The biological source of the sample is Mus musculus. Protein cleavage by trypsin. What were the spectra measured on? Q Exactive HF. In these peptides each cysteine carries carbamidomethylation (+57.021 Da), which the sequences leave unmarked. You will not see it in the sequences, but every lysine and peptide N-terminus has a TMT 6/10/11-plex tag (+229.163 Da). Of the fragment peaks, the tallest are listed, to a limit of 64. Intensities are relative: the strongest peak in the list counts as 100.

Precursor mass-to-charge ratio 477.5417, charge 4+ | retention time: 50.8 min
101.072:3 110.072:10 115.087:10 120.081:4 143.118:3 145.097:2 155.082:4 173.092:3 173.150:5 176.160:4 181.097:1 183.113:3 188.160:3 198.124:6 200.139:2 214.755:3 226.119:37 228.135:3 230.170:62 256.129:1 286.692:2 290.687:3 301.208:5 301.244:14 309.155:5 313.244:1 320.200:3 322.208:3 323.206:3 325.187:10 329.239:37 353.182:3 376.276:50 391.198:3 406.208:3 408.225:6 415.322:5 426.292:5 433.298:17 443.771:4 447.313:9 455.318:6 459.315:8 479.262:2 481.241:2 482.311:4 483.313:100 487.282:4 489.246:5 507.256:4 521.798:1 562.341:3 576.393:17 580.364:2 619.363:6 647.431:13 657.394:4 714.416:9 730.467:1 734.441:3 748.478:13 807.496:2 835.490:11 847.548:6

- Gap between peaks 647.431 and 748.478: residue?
  With a residue mass of 101.048, threonine (T) matches the gap of 101.047.

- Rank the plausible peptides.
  {"VPGPPGTPQVTAVTK": "99%"}

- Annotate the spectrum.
  483.313 b3 | 230.170 cleaved tag | 376.276 y1 | 329.239 b1 | 226.119 internal PQ | 576.393 y3 | 301.244 a1 | 647.431 y4 | 748.478 y5 | 835.490 b7 | 325.187 internal PQV | 459.315 y2-H2O | 455.318 a3 | 198.124 internal PQ-CO | 847.548 y6 | 309.155 internal GPPG | 426.292 b2 | 155.082 internal PG | 507.256 internal PGPPGT | 734.441 b6 | 173.092 internal TA | 406.208 internal PGPPG | 101.072 immonium Q | 228.135 internal QV | 353.182 internal PPGT | 807.496 a7 | 580.364 b4 | 200.139 internal QV-CO | 481.241 internal PGTPQ | 145.097 internal TA-CO | 730.467 y5-H2O | 256.129 internal PGT

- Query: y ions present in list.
  y1, y3, y4, y5 and y6.

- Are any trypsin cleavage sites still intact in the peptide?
  No missed cleavages.